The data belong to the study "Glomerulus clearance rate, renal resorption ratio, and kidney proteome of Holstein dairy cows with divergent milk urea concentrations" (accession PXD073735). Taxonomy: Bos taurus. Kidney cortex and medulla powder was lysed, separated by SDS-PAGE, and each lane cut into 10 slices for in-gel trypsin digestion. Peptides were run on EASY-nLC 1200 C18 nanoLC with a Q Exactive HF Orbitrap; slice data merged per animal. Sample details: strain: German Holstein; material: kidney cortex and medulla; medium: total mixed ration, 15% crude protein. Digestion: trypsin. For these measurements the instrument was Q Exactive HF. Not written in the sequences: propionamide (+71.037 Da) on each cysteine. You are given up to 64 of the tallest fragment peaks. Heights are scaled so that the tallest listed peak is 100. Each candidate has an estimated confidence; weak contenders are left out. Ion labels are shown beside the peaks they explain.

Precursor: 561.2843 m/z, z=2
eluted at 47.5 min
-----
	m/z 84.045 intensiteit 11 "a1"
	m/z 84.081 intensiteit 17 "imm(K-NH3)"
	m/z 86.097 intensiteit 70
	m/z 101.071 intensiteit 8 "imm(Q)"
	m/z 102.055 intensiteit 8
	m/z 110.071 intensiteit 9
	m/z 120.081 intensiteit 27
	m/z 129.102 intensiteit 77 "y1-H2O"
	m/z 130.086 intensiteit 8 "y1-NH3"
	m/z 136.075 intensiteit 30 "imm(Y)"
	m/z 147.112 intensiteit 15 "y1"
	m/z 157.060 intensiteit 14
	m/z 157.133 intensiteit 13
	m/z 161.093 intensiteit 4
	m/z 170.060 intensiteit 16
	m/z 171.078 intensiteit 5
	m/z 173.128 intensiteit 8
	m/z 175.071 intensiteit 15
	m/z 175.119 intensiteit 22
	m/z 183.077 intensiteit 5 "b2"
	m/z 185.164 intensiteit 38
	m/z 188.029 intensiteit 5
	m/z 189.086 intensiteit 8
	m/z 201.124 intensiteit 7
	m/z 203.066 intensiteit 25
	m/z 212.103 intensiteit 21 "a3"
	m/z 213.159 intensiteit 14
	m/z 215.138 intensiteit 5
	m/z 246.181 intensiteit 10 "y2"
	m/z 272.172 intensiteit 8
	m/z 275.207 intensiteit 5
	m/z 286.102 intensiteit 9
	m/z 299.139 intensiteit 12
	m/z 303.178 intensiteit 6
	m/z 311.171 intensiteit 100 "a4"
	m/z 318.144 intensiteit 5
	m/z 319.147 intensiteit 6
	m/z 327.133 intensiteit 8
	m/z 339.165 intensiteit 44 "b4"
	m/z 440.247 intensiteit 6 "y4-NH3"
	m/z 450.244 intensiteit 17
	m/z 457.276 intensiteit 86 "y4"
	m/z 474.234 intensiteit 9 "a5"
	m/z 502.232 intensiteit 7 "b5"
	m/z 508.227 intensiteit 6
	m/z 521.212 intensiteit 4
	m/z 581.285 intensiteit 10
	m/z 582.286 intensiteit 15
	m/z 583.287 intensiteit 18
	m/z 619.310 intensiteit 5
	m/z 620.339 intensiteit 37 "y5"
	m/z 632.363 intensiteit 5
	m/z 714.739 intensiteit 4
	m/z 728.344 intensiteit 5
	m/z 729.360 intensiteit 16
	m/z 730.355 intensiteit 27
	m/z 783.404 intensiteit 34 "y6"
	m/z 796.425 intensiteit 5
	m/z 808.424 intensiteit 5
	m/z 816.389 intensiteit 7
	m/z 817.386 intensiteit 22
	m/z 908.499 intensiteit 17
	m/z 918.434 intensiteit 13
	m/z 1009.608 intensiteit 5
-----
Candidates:
  [Gln->pyro-Glu]-QAGVYYPNVK - 99%
Theoretical neutral mass: 1120.5553 Da; Precursor error: -1.1 ppm; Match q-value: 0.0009; Measured neutral mass: 1120.554 Da; Order not shown by the fragments: Q1-A2, G3-V4, P7-N8